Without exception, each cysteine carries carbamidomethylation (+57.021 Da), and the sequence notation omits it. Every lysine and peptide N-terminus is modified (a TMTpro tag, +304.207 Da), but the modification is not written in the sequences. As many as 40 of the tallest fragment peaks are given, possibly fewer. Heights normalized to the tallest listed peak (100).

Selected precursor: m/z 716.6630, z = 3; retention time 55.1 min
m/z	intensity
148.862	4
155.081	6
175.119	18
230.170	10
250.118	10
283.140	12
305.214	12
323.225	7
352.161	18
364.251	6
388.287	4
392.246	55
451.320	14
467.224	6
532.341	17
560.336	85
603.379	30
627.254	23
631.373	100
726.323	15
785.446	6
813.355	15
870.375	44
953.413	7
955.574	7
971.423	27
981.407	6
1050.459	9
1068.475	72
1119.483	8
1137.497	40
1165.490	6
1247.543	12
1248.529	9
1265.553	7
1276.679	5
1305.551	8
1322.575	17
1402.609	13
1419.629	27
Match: SPAAPGQS[Phospho]PTGSVCYER
Reliability: high
Modified residues: phosphorylation on S8
Precursor mass error: -0.4 ppm
Matched intensity: 82%
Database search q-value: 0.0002
From protein: Cold shock domain-containing protein E1 (Csde1, Q91W50)
Residues: 116-132
Protein's organism: Mus musculus
Ion assignments: 155.08 internal PG, 175.12 y1, 283.14 internal PGQ, 305.21 intact tag, 364.25 a1, 392.25 b1, 467.22 y3, 532.34 a3, 560.34 b3, 603.38 a4, 627.25 y4, 631.37 b4, 726.32 y5, 785.45 b6, 813.36 y6, 870.38 y7, 953.41 y8-H2O, 971.42 y8, 1050.46 y9-H2O, 1068.48 y9, 1137.50 y10-H3PO4, 1265.55 y11-H3PO4, 1322.58 y12-H3PO4, 1419.63 y13-H3PO4

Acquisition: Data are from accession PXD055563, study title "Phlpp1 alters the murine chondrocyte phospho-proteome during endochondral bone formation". Derived from Mus musculus. Sample conditions: material: chondrocytes; extract: phosphopeptide enriched (Fe-NTA); fraction: 11. The enzyme used for digestion was trypsin. The mass spectrometer used for acquisition was Orbitrap Fusion Lumos.